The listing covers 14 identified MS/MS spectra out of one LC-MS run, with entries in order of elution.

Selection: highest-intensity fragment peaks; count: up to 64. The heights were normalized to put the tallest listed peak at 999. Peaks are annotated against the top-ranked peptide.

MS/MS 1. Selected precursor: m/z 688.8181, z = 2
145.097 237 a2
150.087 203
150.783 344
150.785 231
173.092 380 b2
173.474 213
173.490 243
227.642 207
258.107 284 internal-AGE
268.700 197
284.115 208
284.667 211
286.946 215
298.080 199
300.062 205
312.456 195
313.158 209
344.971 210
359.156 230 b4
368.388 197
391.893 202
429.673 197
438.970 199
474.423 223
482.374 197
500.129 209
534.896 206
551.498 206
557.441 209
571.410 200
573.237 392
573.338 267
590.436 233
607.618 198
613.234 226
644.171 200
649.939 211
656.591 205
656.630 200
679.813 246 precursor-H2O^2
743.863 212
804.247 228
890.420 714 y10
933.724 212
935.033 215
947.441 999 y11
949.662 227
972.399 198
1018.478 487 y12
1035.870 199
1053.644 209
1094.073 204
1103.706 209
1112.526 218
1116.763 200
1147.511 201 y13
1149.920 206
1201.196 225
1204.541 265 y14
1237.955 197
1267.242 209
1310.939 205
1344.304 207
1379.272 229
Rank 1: TAGEAGPSGSSAADAK (prob. 90%)
Elemental formula: C54H89N17O25 | From protein: Uncharacterized protein (CHLRE_16g684650v5, A8IS88) | Neutral mass: 1375.622 Da

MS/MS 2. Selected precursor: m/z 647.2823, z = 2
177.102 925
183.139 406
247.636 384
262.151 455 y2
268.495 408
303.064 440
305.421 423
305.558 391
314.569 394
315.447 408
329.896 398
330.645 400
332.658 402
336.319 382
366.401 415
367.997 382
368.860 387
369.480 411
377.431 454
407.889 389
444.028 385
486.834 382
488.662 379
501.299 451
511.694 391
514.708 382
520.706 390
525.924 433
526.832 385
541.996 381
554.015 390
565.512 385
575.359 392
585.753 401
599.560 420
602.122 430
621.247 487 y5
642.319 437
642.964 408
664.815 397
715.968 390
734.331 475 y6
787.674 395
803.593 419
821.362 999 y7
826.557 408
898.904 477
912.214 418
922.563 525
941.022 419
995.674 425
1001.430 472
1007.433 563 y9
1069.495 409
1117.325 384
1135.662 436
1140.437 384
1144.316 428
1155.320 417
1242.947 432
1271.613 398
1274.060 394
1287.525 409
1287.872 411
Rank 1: GTQDASLEDDSR (prob. 90%)
Elemental formula: C49H80N16O25 | From protein: Alanine--tRNA ligase (CHLRE_08g368900v5, A0A2K3DH31) | Neutral mass: 1292.550 Da

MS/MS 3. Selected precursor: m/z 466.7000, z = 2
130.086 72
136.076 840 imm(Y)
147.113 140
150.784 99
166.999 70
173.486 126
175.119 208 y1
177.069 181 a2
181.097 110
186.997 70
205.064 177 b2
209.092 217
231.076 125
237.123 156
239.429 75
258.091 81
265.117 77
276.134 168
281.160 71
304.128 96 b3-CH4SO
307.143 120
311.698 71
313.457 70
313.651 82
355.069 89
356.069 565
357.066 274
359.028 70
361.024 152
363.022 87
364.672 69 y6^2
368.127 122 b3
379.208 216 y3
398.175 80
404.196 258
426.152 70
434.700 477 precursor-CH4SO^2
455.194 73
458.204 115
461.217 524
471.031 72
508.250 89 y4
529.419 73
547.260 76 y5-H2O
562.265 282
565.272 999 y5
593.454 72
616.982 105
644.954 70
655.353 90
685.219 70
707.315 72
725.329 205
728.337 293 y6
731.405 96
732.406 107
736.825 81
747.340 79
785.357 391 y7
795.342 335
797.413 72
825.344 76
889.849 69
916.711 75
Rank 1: M(+15.99)GYGEGFR (prob. 99%)
Elemental formula: C40H57N11O13S | From protein: Uncharacterized protein (CHLRE_11g468300v5, A8JC30) | Neutral mass: 931.385 Da

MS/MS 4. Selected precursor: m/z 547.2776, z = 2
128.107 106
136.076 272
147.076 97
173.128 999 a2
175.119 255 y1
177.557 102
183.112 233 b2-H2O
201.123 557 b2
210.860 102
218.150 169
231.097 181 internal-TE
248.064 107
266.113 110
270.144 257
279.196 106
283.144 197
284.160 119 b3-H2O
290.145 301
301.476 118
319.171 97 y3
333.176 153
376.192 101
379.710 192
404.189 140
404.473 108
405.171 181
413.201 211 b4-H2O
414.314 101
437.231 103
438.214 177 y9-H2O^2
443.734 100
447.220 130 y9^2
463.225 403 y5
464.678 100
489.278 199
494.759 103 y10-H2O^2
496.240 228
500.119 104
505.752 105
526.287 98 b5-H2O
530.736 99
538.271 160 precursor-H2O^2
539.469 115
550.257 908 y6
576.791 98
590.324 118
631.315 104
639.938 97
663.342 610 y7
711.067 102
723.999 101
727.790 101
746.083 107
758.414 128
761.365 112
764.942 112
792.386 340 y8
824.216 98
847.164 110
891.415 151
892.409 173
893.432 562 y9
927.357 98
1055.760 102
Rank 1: SLTELSGSSGR (prob. 99%)
Elemental formula: C43H76N14O19 | From protein: Uncharacterized protein (CHLRE_02g074700v5, A8I9X7) | Neutral mass: 1092.541 Da

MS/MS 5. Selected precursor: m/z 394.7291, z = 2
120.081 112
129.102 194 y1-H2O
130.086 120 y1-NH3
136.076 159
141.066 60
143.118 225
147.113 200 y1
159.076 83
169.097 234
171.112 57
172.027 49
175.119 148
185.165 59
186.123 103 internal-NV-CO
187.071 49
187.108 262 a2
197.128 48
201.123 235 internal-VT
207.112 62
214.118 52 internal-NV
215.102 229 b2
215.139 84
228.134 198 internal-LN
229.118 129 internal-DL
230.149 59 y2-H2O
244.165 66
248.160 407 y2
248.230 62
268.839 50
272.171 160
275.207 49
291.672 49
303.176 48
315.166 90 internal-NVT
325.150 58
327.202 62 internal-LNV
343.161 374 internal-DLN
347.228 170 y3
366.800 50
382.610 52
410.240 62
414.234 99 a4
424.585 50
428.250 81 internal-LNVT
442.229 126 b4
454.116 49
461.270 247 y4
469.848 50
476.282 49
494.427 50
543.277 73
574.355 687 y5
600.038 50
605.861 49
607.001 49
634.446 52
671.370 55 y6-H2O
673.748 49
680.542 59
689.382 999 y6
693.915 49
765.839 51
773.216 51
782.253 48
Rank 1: VDLNVTK (prob. 99%)
Elemental formula: C34H61N9O12 | From protein: indole-3-glycerol-phosphate synthase (CHLRE_13g602350v5, A0A2K3D197) | Neutral mass: 787.444 Da

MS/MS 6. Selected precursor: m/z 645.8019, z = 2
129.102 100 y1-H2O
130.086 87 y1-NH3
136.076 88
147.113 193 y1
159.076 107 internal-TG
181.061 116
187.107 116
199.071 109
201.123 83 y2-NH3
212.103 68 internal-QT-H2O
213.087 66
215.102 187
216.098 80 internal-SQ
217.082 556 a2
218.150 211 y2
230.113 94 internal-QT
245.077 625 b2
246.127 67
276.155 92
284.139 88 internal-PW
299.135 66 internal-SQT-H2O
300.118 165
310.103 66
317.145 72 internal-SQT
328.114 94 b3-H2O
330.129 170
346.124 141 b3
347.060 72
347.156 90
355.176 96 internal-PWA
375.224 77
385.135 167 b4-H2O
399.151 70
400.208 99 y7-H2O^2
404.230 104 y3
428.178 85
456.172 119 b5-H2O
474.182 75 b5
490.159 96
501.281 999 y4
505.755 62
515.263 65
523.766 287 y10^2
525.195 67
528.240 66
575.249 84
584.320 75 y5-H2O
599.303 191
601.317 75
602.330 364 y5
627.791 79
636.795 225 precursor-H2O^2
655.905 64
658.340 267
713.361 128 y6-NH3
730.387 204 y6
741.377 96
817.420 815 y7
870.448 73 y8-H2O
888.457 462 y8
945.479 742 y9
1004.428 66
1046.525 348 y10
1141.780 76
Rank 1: DETGASQTPWAK (prob. 99%)
Elemental formula: C55H83N15O21 | From protein: Uncharacterized protein (CHLRE_17g701700v5, A8IQB8) | Neutral mass: 1289.589 Da

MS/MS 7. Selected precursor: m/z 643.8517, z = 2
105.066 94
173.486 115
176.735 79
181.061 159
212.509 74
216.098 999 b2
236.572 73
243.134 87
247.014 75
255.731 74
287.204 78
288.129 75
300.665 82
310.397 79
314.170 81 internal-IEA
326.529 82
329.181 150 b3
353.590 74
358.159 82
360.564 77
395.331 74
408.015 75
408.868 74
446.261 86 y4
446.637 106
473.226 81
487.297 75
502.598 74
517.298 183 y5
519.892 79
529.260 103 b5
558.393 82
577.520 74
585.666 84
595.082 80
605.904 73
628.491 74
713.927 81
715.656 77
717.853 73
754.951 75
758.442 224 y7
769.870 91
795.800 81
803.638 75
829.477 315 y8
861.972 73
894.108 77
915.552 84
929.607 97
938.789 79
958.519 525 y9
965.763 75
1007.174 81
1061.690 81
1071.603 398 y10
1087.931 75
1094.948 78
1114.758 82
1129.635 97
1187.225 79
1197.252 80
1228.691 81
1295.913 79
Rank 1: SQIEAIQAGIEK (prob. 99%)
Elemental formula: C55H95N15O20 | From protein: TrmE-type G domain-containing protein (CHLRE_16g681238v5, A0A2K3CVZ3) | Neutral mass: 1285.689 Da

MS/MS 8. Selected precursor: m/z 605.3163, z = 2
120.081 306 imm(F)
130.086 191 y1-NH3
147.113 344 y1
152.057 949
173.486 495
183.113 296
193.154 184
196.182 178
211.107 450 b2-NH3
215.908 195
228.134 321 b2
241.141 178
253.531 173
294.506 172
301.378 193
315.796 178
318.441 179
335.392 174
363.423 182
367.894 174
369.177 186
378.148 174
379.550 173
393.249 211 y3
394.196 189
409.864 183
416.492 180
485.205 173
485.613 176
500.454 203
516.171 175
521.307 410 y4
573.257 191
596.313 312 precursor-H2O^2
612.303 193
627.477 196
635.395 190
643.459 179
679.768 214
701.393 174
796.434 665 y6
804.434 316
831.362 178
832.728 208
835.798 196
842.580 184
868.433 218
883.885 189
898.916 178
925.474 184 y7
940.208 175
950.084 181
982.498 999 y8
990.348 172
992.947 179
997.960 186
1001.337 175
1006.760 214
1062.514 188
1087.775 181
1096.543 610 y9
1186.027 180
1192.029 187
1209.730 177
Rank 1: INGEFQQFVK (prob. 99%)
Elemental formula: C56H84N14O16 | From protein: FACT complex subunit (CHLRE_12g540076v5, A0A2K3D701) | Neutral mass: 1208.618 Da

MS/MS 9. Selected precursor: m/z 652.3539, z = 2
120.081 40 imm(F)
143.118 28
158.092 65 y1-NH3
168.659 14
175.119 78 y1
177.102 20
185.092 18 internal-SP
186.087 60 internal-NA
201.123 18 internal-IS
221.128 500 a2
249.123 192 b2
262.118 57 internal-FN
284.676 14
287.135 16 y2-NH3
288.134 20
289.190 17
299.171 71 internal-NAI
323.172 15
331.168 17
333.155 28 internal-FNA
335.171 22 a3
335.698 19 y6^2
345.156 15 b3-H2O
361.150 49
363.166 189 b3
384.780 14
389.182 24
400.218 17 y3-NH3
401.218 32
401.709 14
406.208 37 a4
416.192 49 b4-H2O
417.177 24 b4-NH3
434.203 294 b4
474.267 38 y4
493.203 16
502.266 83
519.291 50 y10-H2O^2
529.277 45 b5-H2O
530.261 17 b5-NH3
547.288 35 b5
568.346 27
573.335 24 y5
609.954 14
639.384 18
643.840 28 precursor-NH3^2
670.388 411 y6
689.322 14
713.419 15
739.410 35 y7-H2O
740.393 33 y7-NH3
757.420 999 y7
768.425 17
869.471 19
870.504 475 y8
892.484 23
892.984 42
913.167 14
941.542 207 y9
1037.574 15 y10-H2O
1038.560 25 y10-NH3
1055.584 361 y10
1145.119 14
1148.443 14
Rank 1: TFNAISPVGLER (prob. 99%)
Elemental formula: C58H94N16O18 | Neutral mass: 1302.693 Da

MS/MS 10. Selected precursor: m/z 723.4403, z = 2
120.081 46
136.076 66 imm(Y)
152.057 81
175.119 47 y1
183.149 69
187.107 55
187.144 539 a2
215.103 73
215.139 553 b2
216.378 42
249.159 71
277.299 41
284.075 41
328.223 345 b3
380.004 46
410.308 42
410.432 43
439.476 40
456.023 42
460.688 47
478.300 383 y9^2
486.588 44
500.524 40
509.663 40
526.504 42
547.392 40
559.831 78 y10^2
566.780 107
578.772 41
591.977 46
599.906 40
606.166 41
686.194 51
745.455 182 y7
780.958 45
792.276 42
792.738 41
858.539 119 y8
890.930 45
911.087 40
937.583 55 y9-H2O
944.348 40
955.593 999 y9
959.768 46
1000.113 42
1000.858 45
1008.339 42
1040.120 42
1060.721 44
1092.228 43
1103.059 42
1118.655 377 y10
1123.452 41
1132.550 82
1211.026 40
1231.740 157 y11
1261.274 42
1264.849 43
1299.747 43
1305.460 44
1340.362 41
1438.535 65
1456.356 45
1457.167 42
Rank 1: TIIYPLGSTIVLR (prob. 99%)
Elemental formula: C68H116N16O18 | Neutral mass: 1444.866 Da

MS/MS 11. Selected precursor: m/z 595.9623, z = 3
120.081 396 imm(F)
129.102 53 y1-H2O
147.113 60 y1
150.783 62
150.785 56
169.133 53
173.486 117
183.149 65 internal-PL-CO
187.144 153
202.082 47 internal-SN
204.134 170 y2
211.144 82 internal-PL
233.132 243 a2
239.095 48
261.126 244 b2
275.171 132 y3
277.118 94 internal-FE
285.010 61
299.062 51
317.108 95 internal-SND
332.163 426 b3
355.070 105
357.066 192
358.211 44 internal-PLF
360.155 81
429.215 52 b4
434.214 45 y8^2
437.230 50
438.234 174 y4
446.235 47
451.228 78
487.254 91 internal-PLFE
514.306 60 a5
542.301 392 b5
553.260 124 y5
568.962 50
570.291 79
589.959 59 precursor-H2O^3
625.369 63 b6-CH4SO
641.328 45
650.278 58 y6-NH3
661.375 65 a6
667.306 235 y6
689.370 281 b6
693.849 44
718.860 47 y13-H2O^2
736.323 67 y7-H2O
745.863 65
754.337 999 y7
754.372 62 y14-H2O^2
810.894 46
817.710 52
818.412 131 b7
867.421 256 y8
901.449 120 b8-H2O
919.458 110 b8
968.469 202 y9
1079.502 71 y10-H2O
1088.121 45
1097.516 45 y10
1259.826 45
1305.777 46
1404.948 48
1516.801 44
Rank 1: M(+15.99)IAPLFETLSNDYAGK (prob. 99%)
Elemental formula: C80H124N18O26S | From protein: Thioredoxin H-type (TRXH, P80028) | Neutral mass: 1784.865 Da

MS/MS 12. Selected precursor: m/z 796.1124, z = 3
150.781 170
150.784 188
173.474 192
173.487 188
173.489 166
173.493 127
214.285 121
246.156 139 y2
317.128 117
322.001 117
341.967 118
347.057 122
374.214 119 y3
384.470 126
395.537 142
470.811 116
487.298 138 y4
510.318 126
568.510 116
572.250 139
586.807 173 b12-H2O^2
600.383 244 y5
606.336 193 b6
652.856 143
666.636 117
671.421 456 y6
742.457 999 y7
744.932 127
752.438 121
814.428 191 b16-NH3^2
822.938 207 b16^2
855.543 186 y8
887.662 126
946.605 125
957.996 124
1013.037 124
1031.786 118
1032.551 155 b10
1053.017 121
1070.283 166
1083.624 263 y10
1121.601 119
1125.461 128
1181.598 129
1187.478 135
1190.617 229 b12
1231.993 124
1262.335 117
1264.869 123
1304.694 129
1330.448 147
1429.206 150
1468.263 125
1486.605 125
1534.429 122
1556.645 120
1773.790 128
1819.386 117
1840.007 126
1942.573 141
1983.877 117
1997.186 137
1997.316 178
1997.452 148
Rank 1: VLGAQHPDTLSALNNLAALLQAR (prob. 99%)
Elemental formula: C104H176N32O32 | From protein: Uncharacterized protein (CHLRE_12g495250v5, A0A2K3D212) | Neutral mass: 2385.315 Da

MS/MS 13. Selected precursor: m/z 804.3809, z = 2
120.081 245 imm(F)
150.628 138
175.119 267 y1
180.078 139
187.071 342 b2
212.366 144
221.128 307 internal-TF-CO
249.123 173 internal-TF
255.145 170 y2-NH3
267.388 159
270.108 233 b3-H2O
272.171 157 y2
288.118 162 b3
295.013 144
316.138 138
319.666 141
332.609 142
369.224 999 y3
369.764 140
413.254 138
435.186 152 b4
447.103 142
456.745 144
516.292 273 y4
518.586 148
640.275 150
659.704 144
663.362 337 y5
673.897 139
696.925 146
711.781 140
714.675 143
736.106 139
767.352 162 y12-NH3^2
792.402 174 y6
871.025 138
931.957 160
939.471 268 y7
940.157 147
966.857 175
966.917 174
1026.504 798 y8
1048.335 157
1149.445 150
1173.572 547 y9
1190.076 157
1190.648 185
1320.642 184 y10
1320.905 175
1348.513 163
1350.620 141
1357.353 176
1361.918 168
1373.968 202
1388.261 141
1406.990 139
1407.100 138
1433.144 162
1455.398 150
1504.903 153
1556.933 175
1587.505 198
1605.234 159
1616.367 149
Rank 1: GETFFSFEFFPPR (prob. 99%)
Elemental formula: C80H102N16O20 | From protein: methylenetetrahydrofolate reductase (NADH) (CHLRE_10g433600v5, A0A2K3DA10) | Neutral mass: 1606.747 Da

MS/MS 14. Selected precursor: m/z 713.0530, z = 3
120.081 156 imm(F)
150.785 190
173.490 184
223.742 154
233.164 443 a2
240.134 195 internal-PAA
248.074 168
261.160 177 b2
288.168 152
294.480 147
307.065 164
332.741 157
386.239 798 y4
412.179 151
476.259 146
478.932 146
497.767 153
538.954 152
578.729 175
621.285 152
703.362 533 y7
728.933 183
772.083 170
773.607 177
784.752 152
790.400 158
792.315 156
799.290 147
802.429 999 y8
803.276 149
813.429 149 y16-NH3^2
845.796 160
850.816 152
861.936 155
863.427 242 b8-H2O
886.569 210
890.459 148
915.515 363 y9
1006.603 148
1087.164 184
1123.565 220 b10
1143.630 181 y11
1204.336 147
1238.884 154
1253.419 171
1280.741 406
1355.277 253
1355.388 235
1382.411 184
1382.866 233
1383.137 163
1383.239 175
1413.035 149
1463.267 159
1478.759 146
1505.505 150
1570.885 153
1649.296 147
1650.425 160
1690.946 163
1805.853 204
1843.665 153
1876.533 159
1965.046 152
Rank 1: FLFSDGTILEVLVDTTPAAK (prob. 90%)
Elemental formula: C99H157N21O31 | From protein: Uncharacterized protein (CHLRE_02g102050v5, A0A2K3E2D1) | Neutral mass: 2136.137 Da

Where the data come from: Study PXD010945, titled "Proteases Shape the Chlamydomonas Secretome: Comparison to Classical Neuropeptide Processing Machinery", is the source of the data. Origin (species): Chlamydomonas reinhardtii. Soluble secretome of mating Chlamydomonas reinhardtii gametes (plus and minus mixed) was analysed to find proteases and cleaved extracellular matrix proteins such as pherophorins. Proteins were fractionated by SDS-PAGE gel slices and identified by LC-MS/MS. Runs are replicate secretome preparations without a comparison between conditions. Recorded for this sample: material: soluble secretome of mating gametes; extract: SDS-PAGE gel slice, tryptic digest. Protease for the digest: trypsin. Instrument | Orbitrap Fusion.